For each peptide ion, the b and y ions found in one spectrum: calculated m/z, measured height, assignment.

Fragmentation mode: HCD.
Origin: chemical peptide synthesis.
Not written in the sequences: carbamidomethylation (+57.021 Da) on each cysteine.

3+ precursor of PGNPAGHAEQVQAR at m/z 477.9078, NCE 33
	155.08 34 [b2]
	175.12 17 [y1]
	246.16 5 [y2]
	269.12 33 [b3]
	316.15 18 [b7 2+]
	351.67 6 [b8 2+]
	374.21 16 [y3]
	416.19 6 [b9 2+]
	469.74 23 [y8 2+]
	473.28 13 [y4]
	494.24 5 [b6]
	498.25 16 [y9 2+]
	533.77 15 [y10 2+]
	582.30 100 [y11 2+]
	601.34 20 [y5]
	639.32 17 [y12 2+]
	667.83 44 [y13 2+]
	730.38 29 [y6]
	801.42 48 [y7]
	938.48 7 [y8]
	995.50 17 [y9]
	1066.54 5 [y10]

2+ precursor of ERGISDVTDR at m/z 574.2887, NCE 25
	175.12 41 [y1]
	286.15 7 [b2]
	490.26 52 [y4]
	509.77 100 [y9 2+]
	605.29 2 [y5]
	658.32 56 [b6]
	692.32 8 [y6]
	757.38 3 [b7]
	858.43 6 [b8]
	862.43 14 [y8]
	973.46 47 [b9]

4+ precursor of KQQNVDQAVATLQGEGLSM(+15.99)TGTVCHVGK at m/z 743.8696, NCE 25
	147.11 7 [y1]
	147.43 9 [y4 3+]
	204.13 8 [y2]
	421.21 14 [b7 2+]
	456.73 34 [b8 2+]
	506.26 23 [b9 2+]
	541.78 11 [b10 2+]
	592.31 9 [b11 2+]
	596.78 8 [y11 2+]
	597.29 10 [y17 3+]
	598.33 8 [b5]
	630.97 8 [y18 3+]
	653.32 8 [y12 2+]
	681.83 19 [y13 2+]
	713.36 13 [b6]
	746.35 8 [y14 2+]
	774.86 100 [y15 2+]
	838.89 97 [y16 2+]
	841.42 19 [b7]
	895.43 39 [y17 2+]
	912.45 54 [b8]
	945.96 60 [y18 2+]
	958.48 11 [y9]
	981.47 88 [y19 2+]
	1011.52 24 [b9]
	1031.01 22 [y20 2+]
	1066.53 12 [y21 2+]
	1082.56 17 [b10]
	1183.61 7 [b11]
	1192.54 9 [y11]
	1296.69 6 [b12]
	1362.65 7 [y13]

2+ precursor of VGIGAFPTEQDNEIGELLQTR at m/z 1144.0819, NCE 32
	175.12 13 [y1]
	276.17 8 [y2]
	398.24 13 [b5]
	404.23 25 [y3]
	517.31 42 [y4]
	545.31 5 [b6]
	630.39 19 [y5]
	759.44 6 [y6]
	816.46 42 [y7]
	871.93 30 [y15 2+]
	929.54 24 [y8]
	945.47 20 [y16 2+]
	1058.58 11 [y9]
	1172.63 28 [y10]
	1287.65 22 [y11]
	1415.71 25 [y12]
	1544.76 12 [y13]
	1645.80 12 [y14]
	1742.86 100 [y15]
	1889.92 9 [y16]

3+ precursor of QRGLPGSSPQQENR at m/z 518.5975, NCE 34
	175.12 21 [y1]
	289.16 10 [y2]
	348.69 11 [b7 2+]
	386.19 100 [y6 2+]
	418.20 10 [y3]
	429.71 11 [y7 2+]
	455.27 41 [b4]
	546.26 47 [y4]
	609.35 18 [b6]
	674.32 32 [y5]
	696.38 19 [b7]
	771.37 74 [y6]
	783.41 44 [b8]

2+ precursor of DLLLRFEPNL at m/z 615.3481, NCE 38
	132.10 23 [y1]
	229.12 100 [b2]
	246.14 24 [y2]
	342.20 25 [b3]
	343.20 65 [y3]
	455.29 2 [b4]
	492.78 4 [b8 2+]
	611.39 35 [b5]
	775.41 29 [y6]
	887.50 99 [b7]
	888.49 87 [y7]
	984.55 34 [b8]
	1001.58 48 [y8]
	1098.59 18 [b9]
	1114.66 2 [y9]

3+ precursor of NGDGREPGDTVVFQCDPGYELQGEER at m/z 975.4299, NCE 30
	172.07 2 [b2]
	175.12 6 [y1]
	287.10 1 [b3]
	304.16 13 [y2]
	433.20 3 [y3]
	449.69 1 [b9 2+]
	490.23 25 [y4]
	500.21 21 [b10 2+]
	500.22 21 [b5]
	549.74 16 [b11 2+]
	589.28 38 [y10 2+]
	599.28 14 [b12 2+]
	618.28 16 [y5]
	629.26 15 [b6]
	646.79 3 [y11 2+]
	672.81 3 [b13 2+]
	726.81 1 [y12 2+]
	731.37 23 [y6]
	736.84 2 [b14 2+]
	783.34 1 [b8]
	790.84 1 [y13 2+]
	816.86 2 [b15 2+]
	860.41 24 [y7]
	864.37 2 [y14 2+]
	874.37 2 [b16 2+]
	898.36 21 [b9]
	999.41 17 [b10]
	1023.47 11 [y8]
	1071.48 4 [y18 2+]
	1080.50 15 [y9]
	1098.48 35 [b11]
	1177.55 100 [y10]
	1197.55 42 [b12]
	1292.58 16 [y11]
	1344.62 13 [b13]
	1452.61 15 [y12]
	1472.68 5 [b14]
	1580.66 4 [y13]
	1727.73 3 [y14]
	1747.73 3 [b16]

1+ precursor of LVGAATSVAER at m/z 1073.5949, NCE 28
	175.12 100 [y1]
	375.20 10 [y3]
	474.27 7 [y4]
	513.30 7 [b6]
	600.34 8 [b7]
	699.40 13 [b8]
	899.48 16 [b10]

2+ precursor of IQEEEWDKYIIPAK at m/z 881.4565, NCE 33
	147.11 20 [y1]
	218.15 14 [y2]
	242.15 21 [b2]
	315.20 100 [y3]
	371.19 7 [b3]
	428.29 11 [y4]
	500.24 3 [b4]
	541.37 2 [y5]
	567.32 1 [y9 2+]
	611.27 2 [b9 2+]
	629.28 4 [b5]
	631.84 1 [y10 2+]
	667.82 1 [b10 2+]
	696.36 1 [y11 2+]
	704.43 3 [y6]
	760.89 2 [y12 2+]
	808.40 1 [b13 2+]
	815.36 3 [b6]
	824.91 2 [y13 2+]
	832.53 3 [y7]
	930.38 4 [b7]
	947.56 3 [y8]
	1058.48 3 [b8]
	1133.64 3 [y9]
	1221.54 8 [b9]
	1262.68 2 [y10]
	1334.63 8 [b10]
	1391.72 2 [y11]
	1447.71 5 [b11]
	1520.76 3 [y12]
	1615.80 1 [b13]